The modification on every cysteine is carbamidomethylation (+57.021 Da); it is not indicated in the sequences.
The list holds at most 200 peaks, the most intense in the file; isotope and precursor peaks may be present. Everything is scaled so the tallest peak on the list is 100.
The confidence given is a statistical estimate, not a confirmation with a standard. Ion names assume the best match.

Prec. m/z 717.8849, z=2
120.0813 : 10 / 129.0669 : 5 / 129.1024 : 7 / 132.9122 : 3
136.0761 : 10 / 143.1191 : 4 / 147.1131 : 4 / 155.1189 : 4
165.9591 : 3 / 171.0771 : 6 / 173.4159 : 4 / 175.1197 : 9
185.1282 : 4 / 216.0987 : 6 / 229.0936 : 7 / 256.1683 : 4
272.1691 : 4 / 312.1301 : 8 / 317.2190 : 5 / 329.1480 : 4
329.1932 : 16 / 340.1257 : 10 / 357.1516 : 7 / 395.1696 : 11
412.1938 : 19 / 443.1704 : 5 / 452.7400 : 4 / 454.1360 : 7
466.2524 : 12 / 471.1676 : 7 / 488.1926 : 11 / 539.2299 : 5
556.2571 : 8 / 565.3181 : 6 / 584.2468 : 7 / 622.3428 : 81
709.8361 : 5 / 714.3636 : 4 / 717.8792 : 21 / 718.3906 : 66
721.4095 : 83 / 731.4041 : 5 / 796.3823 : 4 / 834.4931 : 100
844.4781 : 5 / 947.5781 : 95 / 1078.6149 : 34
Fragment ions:
* 175.1197 = y1
* 272.1691 = y2
* 329.1932 = y3
* 466.2524 = y4
* 565.3181 = y5
* 622.3428 = y6
* 721.4095 = y7
* 834.4931 = y8
* 947.5781 = y9
* 1078.6149 = y10
* 129.0669 = b2
* 357.1516 = b4
* 488.1926 = b5
* 714.3636 = b7
* 340.1257 = b4-NH3
* 471.1676 = b5-NH3
* 584.2468 = b6-NH3
* 229.0936 = int NN
Leading candidate: AGNNMLLVGVHGPR, 99%
PTMs: none | Elemental formula: C61H103N21O17S | Calculated monoisotopic mass: 1433.7562 Da | Precursor error: -0.6 ppm | Cleavages seen: 11 of 13 | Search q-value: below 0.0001 | Protein match: Filamin-A (FLNA, P21333) | Residues: 2585-2598 | Protein's organism: Homo sapiens | Residues the ladder does not order: A1-G2

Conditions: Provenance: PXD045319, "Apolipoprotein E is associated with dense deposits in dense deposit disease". Origin (species): Homo sapiens. The sample: material: laser-microdissected glomeruli (FFPE kidney biopsy). Proteins were cut into peptides with trypsin.